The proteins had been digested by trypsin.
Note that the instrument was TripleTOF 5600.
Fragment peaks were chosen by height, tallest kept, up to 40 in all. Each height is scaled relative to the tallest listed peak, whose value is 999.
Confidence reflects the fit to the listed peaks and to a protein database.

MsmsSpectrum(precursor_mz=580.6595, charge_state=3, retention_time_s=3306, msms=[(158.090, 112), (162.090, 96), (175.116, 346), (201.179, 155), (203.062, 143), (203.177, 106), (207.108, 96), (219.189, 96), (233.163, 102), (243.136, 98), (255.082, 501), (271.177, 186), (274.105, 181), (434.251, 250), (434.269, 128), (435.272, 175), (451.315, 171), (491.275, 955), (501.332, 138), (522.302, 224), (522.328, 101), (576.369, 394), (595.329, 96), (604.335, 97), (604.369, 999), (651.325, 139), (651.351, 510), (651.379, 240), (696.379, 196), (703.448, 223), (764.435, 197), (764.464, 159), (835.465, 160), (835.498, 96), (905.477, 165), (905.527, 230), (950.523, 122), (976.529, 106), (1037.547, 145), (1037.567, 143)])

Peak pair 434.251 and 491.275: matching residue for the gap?
The spacing comes out at 57.024. That corresponds to glycine (G), residue mass 57.021.

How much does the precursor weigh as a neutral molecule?
The neutral mass is 1738.957 Da, from (m/z − 1.00728) × 3.

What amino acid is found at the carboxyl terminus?
Residue: arginine (R).

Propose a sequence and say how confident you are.
  [+304.2054]-EGLVSDAIESFIR [0.99]

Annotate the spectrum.
y1-NH3 158.090; y1 175.116; y2-NH3 271.177; internal-SDA 274.105; b1 434.251; y3 435.272; b2 491.275; y4 522.302; a3 576.369; b3 604.369; y5 651.351; y6 764.435; y7 835.465; b6 905.477; b7 976.529

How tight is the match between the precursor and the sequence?
m/z (calc) = 580.6542; error = +9.1 ppm.

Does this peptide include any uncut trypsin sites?
There are none.